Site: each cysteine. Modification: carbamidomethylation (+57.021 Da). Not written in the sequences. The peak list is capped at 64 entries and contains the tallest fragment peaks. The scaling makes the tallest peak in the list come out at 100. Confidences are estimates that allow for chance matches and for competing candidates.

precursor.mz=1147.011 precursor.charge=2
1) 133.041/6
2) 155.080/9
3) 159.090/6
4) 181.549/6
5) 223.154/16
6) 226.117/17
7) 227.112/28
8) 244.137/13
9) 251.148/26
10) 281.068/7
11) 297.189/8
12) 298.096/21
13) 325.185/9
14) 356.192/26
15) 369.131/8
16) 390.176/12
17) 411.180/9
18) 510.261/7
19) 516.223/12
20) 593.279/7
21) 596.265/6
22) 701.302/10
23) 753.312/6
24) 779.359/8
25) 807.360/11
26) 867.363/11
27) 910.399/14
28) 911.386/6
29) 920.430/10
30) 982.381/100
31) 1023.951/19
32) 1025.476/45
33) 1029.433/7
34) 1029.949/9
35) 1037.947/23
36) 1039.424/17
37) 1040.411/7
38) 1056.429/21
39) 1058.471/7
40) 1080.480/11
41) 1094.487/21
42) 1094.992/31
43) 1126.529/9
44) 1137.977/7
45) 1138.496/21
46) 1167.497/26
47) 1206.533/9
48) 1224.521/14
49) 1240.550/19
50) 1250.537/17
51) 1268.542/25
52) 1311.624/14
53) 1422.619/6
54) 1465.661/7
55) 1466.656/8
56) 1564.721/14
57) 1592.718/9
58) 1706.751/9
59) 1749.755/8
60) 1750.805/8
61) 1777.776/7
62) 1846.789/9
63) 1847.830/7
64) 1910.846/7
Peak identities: y3 +HLS at 356.192; y4 +C at 516.223; y6 +NA at 701.302; y10 at 1025.476; y11 +T at 1126.529; y13 +GK at 1311.624; b2 +SR at 244.137; b4 +YW at 593.279; b5 +C at 753.312; b6 +N at 867.363; b7 +D at 982.381; b9 +GK at 1167.497; b10 +T at 1268.542; b12 +PG at 1422.619; b14 +AV at 1592.718; b15 +N at 1706.751; b16 +A at 1777.776; b18^2+ +CH at 1037.947; b19^2+ +L at 1094.487; y9-NH3 at 911.386; y19-NH3^2+ at 1094.992; b2-NH3 at 227.112; b3-NH3 at 390.176; b10-H2O at 1250.537; b18-NH3^2+ at 1029.433; a10 at 1240.550; a14 at 1564.721; p-NH3^2+ at 1138.496; int(PG) at 155.080; int(HL-CO) at 223.154; int(PGA) at 226.117; int(HL) at 251.148; int(CH) at 298.096; int(PGAV) at 325.185; int(ACH) at 369.131; int(CHL) at 411.180; int(PGAVNA) at 510.261; imm(C(cam)) at 133.041; imm(W) at 159.090
Assignment: SRYWCNDGKTPGAVNACHLS
Posterior probability: 99%
Molecular formula: C96H145N31O31S2; Source protein: Lysozyme C (LYZ, P61626); Location: 79-98; Protein's organism: Homo sapiens; Measured neutral mass: 2292.007 Da; Stretches of unproven order: S1-R2, Y3-W4, G8-K9, P11-G12, A13-V14

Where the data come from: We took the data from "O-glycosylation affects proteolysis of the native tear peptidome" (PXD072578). Sampled organism(s): Homo sapiens. The sample: material: tear fluid; extract: endogenous peptides (10 kDa filtrate). No protease digestion was performed before the peptides were measured. How were the spectra acquired? On Orbitrap Eclipse, using HCD.